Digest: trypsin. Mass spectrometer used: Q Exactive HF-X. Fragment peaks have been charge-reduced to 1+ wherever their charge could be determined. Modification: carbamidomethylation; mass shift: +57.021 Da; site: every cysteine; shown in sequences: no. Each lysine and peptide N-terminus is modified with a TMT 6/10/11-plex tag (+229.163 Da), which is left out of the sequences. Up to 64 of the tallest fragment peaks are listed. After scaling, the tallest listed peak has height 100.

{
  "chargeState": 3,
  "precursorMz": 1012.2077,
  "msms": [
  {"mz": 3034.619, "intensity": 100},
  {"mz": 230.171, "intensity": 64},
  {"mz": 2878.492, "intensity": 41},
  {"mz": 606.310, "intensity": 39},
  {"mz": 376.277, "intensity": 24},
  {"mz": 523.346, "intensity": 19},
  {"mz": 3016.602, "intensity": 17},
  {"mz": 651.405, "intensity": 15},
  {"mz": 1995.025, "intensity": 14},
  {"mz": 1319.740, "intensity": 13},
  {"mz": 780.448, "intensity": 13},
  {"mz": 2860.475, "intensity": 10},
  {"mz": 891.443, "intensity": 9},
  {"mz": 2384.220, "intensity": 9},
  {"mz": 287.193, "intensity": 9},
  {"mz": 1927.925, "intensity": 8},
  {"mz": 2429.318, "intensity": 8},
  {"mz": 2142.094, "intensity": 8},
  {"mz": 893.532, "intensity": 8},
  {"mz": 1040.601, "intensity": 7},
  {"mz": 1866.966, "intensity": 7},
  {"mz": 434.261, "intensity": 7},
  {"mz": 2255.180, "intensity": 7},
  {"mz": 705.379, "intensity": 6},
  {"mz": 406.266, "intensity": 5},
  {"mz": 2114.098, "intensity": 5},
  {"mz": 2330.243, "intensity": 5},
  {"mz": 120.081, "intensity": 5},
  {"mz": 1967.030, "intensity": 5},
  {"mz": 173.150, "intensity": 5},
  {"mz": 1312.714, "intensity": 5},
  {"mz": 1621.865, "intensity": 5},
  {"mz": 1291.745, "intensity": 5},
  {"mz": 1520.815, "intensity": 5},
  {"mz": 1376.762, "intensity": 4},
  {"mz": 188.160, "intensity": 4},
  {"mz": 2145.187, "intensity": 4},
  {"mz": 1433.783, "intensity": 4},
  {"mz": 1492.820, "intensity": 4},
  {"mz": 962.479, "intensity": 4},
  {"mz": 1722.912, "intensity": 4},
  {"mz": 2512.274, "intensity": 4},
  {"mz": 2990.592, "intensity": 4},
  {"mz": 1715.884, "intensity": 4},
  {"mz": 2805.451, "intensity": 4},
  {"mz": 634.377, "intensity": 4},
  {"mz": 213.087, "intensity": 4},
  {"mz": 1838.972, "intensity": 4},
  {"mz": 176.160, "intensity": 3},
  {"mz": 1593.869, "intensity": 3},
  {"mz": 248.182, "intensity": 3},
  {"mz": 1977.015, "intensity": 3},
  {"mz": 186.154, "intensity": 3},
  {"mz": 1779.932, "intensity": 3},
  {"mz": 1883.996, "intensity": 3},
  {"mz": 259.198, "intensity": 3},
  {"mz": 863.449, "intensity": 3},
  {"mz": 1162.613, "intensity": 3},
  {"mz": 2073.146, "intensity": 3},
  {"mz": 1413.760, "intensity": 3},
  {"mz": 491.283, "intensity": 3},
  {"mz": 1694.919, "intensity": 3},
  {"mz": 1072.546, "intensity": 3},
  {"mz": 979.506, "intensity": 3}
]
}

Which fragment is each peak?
[(376.277, "y1 +K"), (523.346, "y2 +F"), (651.405, "y3 +Q"), (780.448, "y4 +E"), (893.532, "y5 +L"), (1040.601, "y6 +F"), (1312.714, "y9 +GSQ"), (1413.760, "y10 +T"), (1715.884, "y14"), (2073.146, "y15 +K"), (2330.243, "y18 +GEA"), (2429.318, "y19 +V"), (287.193, "b1 +G"), (434.261, "b2 +F"), (491.283, "b3 +G"), (606.310, "b4 +D"), (705.379, "b5 +V"), (891.443, "b7 +GE"), (962.479, "b8 +A"), (1319.740, "b9 +K"), (1376.762, "b10 +G"), (1433.783, "b11 +G"), (1520.815, "b12 +S"), (1621.865, "b13 +T"), (1722.912, "b14 +T"), (1779.932, "b15 +G"), (1866.966, "b16 +S"), (1995.025, "b17 +Q"), (2142.094, "b18 +F"), (2255.180, "b19 +L"), (2384.220, "b20 +E"), (2512.274, "b21 +Q"), (634.377, "y3-NH3"), (1977.015, "b17-H2O"), (259.198, "a1"), (406.266, "a2"), (863.449, "a7"), (1291.745, "a9"), (1492.820, "a12"), (1593.869, "a13"), (1694.919, "a14"), (1838.972, "a16"), (1967.030, "a17"), (2114.098, "a18"), (3034.619, "parent"), (120.081, "immonium F"), (230.171, "intact tag")]

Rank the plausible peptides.
GFGDVGEAKGGSTTGSQFLEQFK (prob. 99%)

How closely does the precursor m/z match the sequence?
Theory gives m/z 1012.2078; the error is then -0.1 ppm.